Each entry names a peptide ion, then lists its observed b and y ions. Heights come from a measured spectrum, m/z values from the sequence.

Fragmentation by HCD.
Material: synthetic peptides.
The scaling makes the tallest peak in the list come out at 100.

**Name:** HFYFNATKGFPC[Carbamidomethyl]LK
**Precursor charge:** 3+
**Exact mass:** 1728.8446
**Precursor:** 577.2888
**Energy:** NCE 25
147.113  35.9 = y1 / 260.197  11.5 = y2 / 285.135  51.3 = b2 / 355.158  5.1 = b5^2 / 390.677  7.7 = b6^2
425.236  12.8 = y7^2 / 448.198  7.7 = b3 / 475.760  7.7 = y8^2 / 511.279  5.1 = y9^2 / 517.280  37.2 = y4
533.759  6.4 = b9^2 / 568.300  21.8 = y10^2 / 595.266  11.5 = b4 / 607.293  10.3 = b10^2 / 641.834  17.9 = y11^2
664.349  10.3 = y5 / 709.309  23.1 = b5 / 721.370  80.8 = y6 / 723.366  100.0 = y12^2 / 735.835  11.5 = b12^2
780.346  32.1 = b6 / 792.377  11.5 = b13^2 / 796.900  88.5 = y13^2 / 849.465  28.2 = y7 / 881.394  23.1 = b7
950.513  12.8 = y8

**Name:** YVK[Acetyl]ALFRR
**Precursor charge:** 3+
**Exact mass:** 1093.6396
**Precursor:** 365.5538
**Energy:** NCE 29
175.119  11.0 = y1 / 263.139  1.0 = b2 / 296.190  2.0 = y4^2 / 331.708  11.0 = y5^2 / 416.761  100.0 = y6^2
466.295  92.0 = y7^2 / 478.288  2.0 = y3 / 591.373  2.0 = y4 / 662.410  4.0 = y5

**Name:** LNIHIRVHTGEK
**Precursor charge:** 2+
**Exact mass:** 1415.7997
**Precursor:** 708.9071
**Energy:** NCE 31
147.113  51.0 = y1 / 228.134  100.0 = b2 / 276.155  21.6 = y2 / 333.177  45.1 = y3 / 434.225  76.5 = y4
478.277  37.3 = b4 / 492.299  11.8 = b8^2 / 538.802  58.8 = y9^2 / 542.822  11.8 = b9^2 / 571.283  27.4 = y5
591.361  17.7 = b5 / 595.344  47.1 = y10^2 / 635.854  86.3 = b11^2 / 652.365  29.4 = y11^2 / 670.352  21.6 = y6
747.462  29.4 = b6 / 826.453  41.2 = y7 / 846.531  23.5 = b7 / 939.537  66.7 = y8 / 983.590  58.8 = b8
1076.596  62.7 = y9 / 1084.637  17.7 = b9 / 1189.680  17.7 = y10

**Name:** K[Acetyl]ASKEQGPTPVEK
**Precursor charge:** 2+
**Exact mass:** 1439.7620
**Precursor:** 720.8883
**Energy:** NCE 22
147.113  21.0 = y1 / 242.150  11.0 = b2 / 276.155  21.0 = y2 / 472.277  100.0 = y4 / 583.314  21.0 = b11^2
600.317  44.0 = y11^2 / 635.836  22.0 = y12^2 / 647.836  80.0 = b12^2 / 714.378  48.0 = b6 / 727.398  41.0 = y7
969.500  85.0 = b9 / 984.500  45.0 = y9 / 1165.621  24.0 = b11 / 1199.627  26.0 = y11 / 1294.664  19.0 = b12

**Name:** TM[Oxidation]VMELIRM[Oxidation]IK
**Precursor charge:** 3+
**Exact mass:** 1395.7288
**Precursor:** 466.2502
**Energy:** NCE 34
147.113  48.0 = y1 / 249.090  44.0 = b2 / 260.197  10.0 = y2 / 348.159  10.0 = b3 / 395.254  12.0 = y6^2
407.232  5.0 = y3 / 459.776  21.0 = y7^2 / 525.296  84.0 = y8^2 / 563.333  18.0 = y4 / 574.830  100.0 = y9^2
648.348  12.0 = y10^2 / 676.417  15.0 = y5 / 789.502  21.0 = y6 / 918.544  36.0 = y7 / 1049.585  23.0 = y8

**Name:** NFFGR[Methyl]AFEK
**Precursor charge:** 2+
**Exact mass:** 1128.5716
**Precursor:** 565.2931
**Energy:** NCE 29
147.113  26.0 = y1 / 262.119  31.0 = b2 / 276.155  9.0 = y2 / 409.187  10.0 = b3 / 423.224  4.0 = y3
434.737  28.0 = y7^2 / 494.261  3.0 = y4 / 508.272  45.0 = y8^2 / 636.325  3.0 = b5 / 707.362  5.0 = b6
721.399  39.0 = y6 / 854.431  18.0 = b7 / 868.468  100.0 = y7 / 983.473  32.0 = b8 / 1015.536  6.0 = y8